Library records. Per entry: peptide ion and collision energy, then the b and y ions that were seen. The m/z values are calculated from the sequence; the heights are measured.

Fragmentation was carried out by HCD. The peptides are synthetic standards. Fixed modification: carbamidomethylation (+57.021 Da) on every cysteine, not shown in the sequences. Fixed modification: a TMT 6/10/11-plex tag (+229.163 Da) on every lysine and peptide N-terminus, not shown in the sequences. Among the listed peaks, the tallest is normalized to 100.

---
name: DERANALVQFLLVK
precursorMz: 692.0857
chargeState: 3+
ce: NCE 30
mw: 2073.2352
mz_array: [345.197, 376.276, 408.214, 443.733, 474.240, 475.344, 500.275, 549.809, 588.428, 613.838, 687.372, 701.512, 743.914, 800.456, 848.581, 849.991, 865.530, 976.639, 999.542, 1075.708, 1098.610, 1226.669]
intensity_array: [11, 40, 2, 5, 2, 57, 17, 32, 58, 73, 100, 33, 81, 48, 20, 16, 14, 10, 3, 3, 5, 4]
annotation: ["b1", "y1", "b5++", "b6++", "b2", "y2", "b7++", "b8++", "y3", "b9++", "b10++", "y4", "b11++", "b12++", "y5", "b13++", "y13++", "y6", "b7", "y7", "b8", "b9"]

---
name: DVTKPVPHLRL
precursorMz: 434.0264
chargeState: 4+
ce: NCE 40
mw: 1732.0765
mz_array: [269.677, 288.203, 318.203, 345.197, 401.287, 444.266, 451.789, 500.316, 538.346, 545.313, 549.850, 635.399, 831.520]
intensity_array: [6, 9, 3, 17, 10, 10, 100, 3, 14, 5, 5, 23, 2]
annotation: ["y4++", "y2", "y5++", "b1", "y3", "b2", "b4++", "b5++", "y4", "b3", "b6++", "y5", "y7"]

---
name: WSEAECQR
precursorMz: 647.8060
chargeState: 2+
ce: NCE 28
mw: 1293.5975
mz_array: [175.119, 303.178, 416.250, 463.208, 503.282, 632.324, 663.288, 703.361, 792.331, 832.404, 879.362, 992.435, 1120.493]
intensity_array: [68, 11, 69, 73, 19, 76, 88, 29, 20, 100, 74, 29, 23]
annotation: ["y1", "y2", "b1", "y3", "b2", "b3", "y5", "b4", "y6", "b5", "y7", "b6", "b7"]

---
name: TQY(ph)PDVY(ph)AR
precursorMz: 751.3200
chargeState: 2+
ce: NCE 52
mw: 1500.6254
mz_array: [175.119, 246.156, 331.218, 459.276, 489.186, 588.254, 702.306, 703.281, 800.334, 914.386]
intensity_array: [100, 21, 44, 54, 10, 37, 12, 6, 8, 9]
annotation: ["y1", "y2", "b1", "b2", "y3", "y4", "b3", "y5", "y6", "b5"]

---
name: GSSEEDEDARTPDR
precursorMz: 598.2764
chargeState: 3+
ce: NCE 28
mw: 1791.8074
mz_array: [175.119, 358.196, 387.199, 415.709, 480.231, 488.246, 537.744, 590.298, 602.265, 653.291, 719.341, 809.855, 834.368, 963.410, 1078.437]
intensity_array: [48, 100, 3, 6, 37, 3, 8, 8, 6, 4, 7, 82, 17, 2, 21]
annotation: ["y1", "y6++", "y3", "y7++", "y8++", "y4", "y9++", "b4", "y10++", "b10++", "b5", "b13++", "b6", "b7", "b8"]

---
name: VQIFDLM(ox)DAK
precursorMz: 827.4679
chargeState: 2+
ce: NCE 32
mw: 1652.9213
mz_array: [329.239, 376.276, 447.313, 457.297, 562.340, 570.381, 709.375, 717.450, 822.459, 832.477, 937.486, 945.561, 1084.555, 1092.596, 1197.639, 1207.623, 1278.660, 1325.697]
intensity_array: [50, 22, 100, 50, 15, 34, 4, 17, 13, 60, 5, 14, 9, 2, 4, 12, 2, 6]
annotation: ["b1", "y1", "y2", "b2", "y3", "b3", "y4", "b4", "y5", "b5", "y6", "b6", "y7", "b7", "y8", "b8", "b9", "y9"]